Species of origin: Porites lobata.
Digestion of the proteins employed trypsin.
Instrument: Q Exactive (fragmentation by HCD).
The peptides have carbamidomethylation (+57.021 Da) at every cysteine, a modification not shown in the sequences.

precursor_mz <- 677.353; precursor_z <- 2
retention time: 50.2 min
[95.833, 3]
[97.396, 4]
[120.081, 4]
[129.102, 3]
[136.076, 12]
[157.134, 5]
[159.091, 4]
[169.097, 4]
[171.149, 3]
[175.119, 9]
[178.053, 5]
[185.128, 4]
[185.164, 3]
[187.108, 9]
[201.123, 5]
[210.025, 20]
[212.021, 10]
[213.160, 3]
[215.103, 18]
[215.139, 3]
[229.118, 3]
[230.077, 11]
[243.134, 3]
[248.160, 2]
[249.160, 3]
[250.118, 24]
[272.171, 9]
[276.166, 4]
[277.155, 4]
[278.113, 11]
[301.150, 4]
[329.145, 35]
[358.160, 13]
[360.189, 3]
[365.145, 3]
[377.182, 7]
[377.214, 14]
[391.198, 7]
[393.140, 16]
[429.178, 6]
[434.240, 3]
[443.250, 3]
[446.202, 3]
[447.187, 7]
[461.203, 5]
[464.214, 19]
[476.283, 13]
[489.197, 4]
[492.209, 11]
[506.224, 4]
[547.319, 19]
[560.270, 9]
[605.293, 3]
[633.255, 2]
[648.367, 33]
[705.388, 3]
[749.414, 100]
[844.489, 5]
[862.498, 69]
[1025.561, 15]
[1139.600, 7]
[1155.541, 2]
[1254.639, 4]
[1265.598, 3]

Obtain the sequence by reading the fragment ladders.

The precursor at m/z 677.353, charge 2+, has a neutral mass of 1352.691 Da.

y ladder, starting at 19.018 for water plus a proton, read from the C-terminus:
y1 175.119: +156.101 = R
y2 276.166: +101.047 = T
y3 377.214: +101.048 = T
y4 476.283: +99.069 = V
y5 547.319: +71.036 = A
y6 648.367: +101.048 = T
y7 749.414: +101.047 = T
y8 862.498: +113.084 = L/I
y9 1025.561: +163.063 = Y
y10 1139.600: +114.039 = N
y11 1254.639: +115.039 = D
MH+ minus the last y ion: 99.06 = V

b ladder (N-terminus first), start = proton (1.007):
b2 215.103: +214.096 = a mass that would fit D + V
b3 329.145: +114.042 = N
b4 492.209: +163.064 = Y
b5 605.293: +113.084 = L/I

matched_peptide = VDNYLTTAVTTR; calculated_mass = 1352.694 Da. The mass differences alone cannot distinguish L from I.

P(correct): 99%
Annotation: 136.076 -> Imm-Y, 175.119 -> y_1, 187.108 -> a_2, 201.123 -> int VT, 215.103 -> b_2, 215.139 -> int LT, 230.077 -> int DN, 249.160 -> int YL-CO, 250.118 -> int NY-CO, 276.166 -> y_2, 277.155 -> int YL, 278.113 -> int NY, 301.150 -> a_3, 329.145 -> b_3, 360.189 -> y_3-NH3, 377.214 -> y_3, 391.198 -> int NYL, 393.140 -> int DNY, 464.214 -> a_4, 476.283 -> y_4, 492.209 -> b_4, 506.224 -> int DNYL, 547.319 -> y_5, 605.293 -> b_5, 648.367 -> y_6, 749.414 -> y_7, 844.489 -> y_8-H2O, 862.498 -> y_8, 1025.561 -> y_9, 1139.600 -> y_10, 1254.639 -> y_11